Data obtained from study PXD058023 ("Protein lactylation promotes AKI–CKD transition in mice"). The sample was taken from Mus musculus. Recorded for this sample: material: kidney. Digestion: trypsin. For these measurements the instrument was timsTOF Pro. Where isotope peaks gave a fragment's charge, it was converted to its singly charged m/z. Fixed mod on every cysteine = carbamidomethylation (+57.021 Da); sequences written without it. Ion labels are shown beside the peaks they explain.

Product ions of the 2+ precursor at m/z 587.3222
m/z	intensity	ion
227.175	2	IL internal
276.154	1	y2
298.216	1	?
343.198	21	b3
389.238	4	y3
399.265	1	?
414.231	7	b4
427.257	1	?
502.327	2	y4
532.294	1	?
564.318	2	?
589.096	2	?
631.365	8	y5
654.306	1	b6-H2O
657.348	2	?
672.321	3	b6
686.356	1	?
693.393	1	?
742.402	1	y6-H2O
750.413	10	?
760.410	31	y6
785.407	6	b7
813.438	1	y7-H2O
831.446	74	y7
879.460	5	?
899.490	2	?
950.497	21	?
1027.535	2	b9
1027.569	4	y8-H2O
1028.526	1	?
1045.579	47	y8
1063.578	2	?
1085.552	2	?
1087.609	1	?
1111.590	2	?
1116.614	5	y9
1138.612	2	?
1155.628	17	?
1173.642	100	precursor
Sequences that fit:
1) GAK(hib)AEEILEK | 90%
Modifications: hydroxyisobutyrylation on K3 | Elemental formula: C51H88N12O19 | Calculated mass: 1172.6289 Da | Precursor mass error: +0.8 ppm | Explained intensity: 80% | Bonds covered: 9 of 9 | Neutral mass: 1172.630 Da